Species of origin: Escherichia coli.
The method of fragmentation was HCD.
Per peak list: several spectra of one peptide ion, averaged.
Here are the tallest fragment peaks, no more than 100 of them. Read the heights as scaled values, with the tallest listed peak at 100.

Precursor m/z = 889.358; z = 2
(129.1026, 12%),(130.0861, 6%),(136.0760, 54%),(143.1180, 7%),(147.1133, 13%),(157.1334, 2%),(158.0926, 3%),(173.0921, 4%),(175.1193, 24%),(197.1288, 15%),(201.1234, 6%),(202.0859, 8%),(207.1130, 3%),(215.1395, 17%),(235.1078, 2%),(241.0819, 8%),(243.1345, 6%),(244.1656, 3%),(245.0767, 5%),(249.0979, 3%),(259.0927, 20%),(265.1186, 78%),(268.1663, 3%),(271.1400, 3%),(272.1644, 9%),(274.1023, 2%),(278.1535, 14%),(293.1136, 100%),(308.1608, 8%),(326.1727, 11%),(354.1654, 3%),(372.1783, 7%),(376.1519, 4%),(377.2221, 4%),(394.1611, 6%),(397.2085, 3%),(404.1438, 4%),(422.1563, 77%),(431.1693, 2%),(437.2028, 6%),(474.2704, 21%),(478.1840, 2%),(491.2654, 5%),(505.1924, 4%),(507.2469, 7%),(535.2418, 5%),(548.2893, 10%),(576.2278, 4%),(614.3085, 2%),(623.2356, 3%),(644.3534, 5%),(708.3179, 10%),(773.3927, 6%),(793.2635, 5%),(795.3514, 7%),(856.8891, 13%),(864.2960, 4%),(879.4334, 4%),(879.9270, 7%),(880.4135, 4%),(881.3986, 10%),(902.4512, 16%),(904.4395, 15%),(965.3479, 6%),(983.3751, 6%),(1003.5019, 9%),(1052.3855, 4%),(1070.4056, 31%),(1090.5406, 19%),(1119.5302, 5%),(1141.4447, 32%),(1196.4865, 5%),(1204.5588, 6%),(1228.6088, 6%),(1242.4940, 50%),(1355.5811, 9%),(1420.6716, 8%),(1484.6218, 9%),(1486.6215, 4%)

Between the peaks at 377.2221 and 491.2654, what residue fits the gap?
The match is asparagine (N): gap 114.0433, residue mass 114.0429.

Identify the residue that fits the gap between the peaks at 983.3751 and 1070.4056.
Difference 87.0305, in line with serine (S) (residue mass 87.0320).

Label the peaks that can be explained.
y1-H2O = 129.1026 | y1-NH3 = 130.0861 | imm. Y = 136.0760 | y1 = 147.1133 | internal-TA = 173.0921 | internal-IT-H2O = 197.1288 | internal-IT = 215.1395 | internal-EE-H2O = 241.0819 | internal-EI = 243.1345 | internal-EE = 259.0927 | a2 = 265.1186 | internal-GNV = 271.1400 | y2 = 278.1535 | b2 = 293.1136 | internal-EEI-H2O = 354.1654 | internal-EEI = 372.1783 | y3 = 377.2221 | a3 = 394.1611 | b3-H2O = 404.1438 | b3 = 422.1563 | internal-C(+57.02)GNV = 431.1693 | y4 = 491.2654 | a4 = 507.2469 | b4 = 535.2418 | y5 = 548.2893 | y6 = 708.3179 | y7 = 795.3514 | b8 = 983.3751 | b9-H2O = 1052.3855 | b9 = 1070.4056

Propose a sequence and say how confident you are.
YEEITASC(+86.00)SC(+57.02)GNVMK - 0.99